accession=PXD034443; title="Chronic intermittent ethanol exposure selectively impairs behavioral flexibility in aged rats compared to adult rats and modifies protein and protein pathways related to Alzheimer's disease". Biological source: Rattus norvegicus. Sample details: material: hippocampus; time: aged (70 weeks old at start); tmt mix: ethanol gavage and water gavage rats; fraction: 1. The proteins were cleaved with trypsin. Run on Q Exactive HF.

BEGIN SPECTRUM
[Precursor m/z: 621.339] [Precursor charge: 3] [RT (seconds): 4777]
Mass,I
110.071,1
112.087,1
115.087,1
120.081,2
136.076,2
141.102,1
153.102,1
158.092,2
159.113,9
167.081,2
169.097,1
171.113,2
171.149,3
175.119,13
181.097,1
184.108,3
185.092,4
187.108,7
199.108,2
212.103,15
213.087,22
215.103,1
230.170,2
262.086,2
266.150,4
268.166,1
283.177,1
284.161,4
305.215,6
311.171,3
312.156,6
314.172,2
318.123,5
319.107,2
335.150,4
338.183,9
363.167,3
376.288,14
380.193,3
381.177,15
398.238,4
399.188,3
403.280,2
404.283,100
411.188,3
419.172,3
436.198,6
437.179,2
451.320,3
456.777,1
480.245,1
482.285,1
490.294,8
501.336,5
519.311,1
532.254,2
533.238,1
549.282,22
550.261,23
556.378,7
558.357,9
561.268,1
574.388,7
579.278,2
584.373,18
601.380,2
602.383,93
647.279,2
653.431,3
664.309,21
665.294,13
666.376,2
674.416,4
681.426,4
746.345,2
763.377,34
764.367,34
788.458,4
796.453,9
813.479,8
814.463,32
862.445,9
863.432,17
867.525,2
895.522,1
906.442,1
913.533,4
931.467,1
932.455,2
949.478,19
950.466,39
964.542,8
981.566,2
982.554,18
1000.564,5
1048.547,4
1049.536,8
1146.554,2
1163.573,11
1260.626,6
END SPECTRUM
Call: [+304.2071]-VPTPN[+0.9840]VSVVDLTC[+57.0215]R [very high, 98%]
Modified residues: a TMTpro tag on the N-terminus, deamidation on N5 and carbamidomethylation on C13
Formula: C74[13C]7H137N19[15N]2O26S
Calculated mass: 1860.9940 Da
Share of listed intensity explained: 65%
Backbone bonds with an ion: 13 of 13
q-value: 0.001
Measured neutral mass: 1860.995 Da
Peak annotations:
m/z 175.119: y1 +R
m/z 335.150: y2 +C[+57.0215]
m/z 436.198: y3 +T
m/z 549.282: y4 +L
m/z 664.309: y5 +D
m/z 763.377: y6 +V
m/z 862.445: y7 +V
m/z 949.478: y8 +S
m/z 1048.547: y9 +V
m/z 1163.573: y10 +N[+0.9840]
m/z 1260.626: y11 +P
m/z 404.283: b1 +[+304.2071]-V
m/z 501.336: b2 +P
m/z 602.383: b3 +T
m/z 814.463: b5 +PN[+0.9840]
m/z 913.533: b6 +V
m/z 1000.564: b7 +S
m/z 158.092: y1-17
m/z 318.123: y2-17
m/z 419.172: y3-17
m/z 532.254: y4-17
m/z 647.279: y5-17
m/z 746.345: y6-17
m/z 931.467: y8-18
m/z 932.455: y8-17
m/z 1146.554: y10-17
m/z 584.373: b3-18
m/z 681.426: b4-18
m/z 796.453: b5-18
m/z 895.522: b6-18
m/z 982.554: b7-18
m/z 376.288: a1
m/z 574.388: a3
m/z 159.113: VS-28 internal
m/z 169.097: VS-18 internal
m/z 171.113: PT-28 internal
m/z 181.097: PT-18 internal
m/z 185.092: PN[+0.9840]-28 internal
m/z 187.108: VS internal
m/z 199.108: PT internal
m/z 213.087: PN[+0.9840] internal
m/z 215.103: N[+0.9840]V internal
m/z 262.086: TC[+57.0215] internal
m/z 312.156: PN[+0.9840]V internal
m/z 314.172: VVD internal
m/z 399.188: PN[+0.9840]VS internal
m/z 411.188: PTPN[+0.9840] internal
m/z 112.087: imm. R-17
m/z 305.215: whole tag